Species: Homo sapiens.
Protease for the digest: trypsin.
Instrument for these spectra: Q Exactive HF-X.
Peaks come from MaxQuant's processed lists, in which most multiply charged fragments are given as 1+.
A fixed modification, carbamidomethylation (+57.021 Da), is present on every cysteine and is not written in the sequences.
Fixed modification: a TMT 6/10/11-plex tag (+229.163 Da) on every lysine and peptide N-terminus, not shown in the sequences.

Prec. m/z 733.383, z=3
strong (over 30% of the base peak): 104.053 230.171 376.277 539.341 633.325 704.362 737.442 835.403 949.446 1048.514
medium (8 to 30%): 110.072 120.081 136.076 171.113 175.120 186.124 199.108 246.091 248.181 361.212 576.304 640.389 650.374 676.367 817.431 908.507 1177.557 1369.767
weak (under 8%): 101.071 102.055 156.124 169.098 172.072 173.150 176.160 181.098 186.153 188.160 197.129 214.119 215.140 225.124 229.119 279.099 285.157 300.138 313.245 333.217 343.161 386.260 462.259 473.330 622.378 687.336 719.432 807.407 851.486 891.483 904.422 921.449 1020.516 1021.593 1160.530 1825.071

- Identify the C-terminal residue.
  The residue is lysine (K).

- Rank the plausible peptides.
  MTNGAMNVEIGNPTYK (confident, 99%)

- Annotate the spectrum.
  102.055  imm E
104.053  imm M
136.076  imm Y
171.113  IG internal
172.072  NG internal
181.098  PT-H2O internal
186.124  NV-CO internal
199.108  PT internal
214.119  NV internal
229.119  VE internal
230.171  cleaved tag
246.091  MN internal
285.157  IGN internal
333.217  a1
343.161  NVE internal
361.212  b1
376.277  y1
462.259  b2
539.341  y2
576.304  b3
622.378  y3-H2O
633.325  b4
640.389  y3
676.367  a5
687.336  b5-NH3
704.362  b5
719.432  y4-H2O
737.442  y4
807.407  a6
835.403  b6
851.486  y5
891.483  y6-NH3
908.507  y6
921.449  a7
949.446  b7
1020.516  a8
1021.593  y7
1048.514  b8
1160.530  b9-NH3
1177.557  b9

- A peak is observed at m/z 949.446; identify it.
  Assignment for m/z 949.446: b7, i.e. the first 7 residues (MTNGAMN), charge 1+.

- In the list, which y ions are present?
  y1, y2, y3, y4, y5, y6 and y7.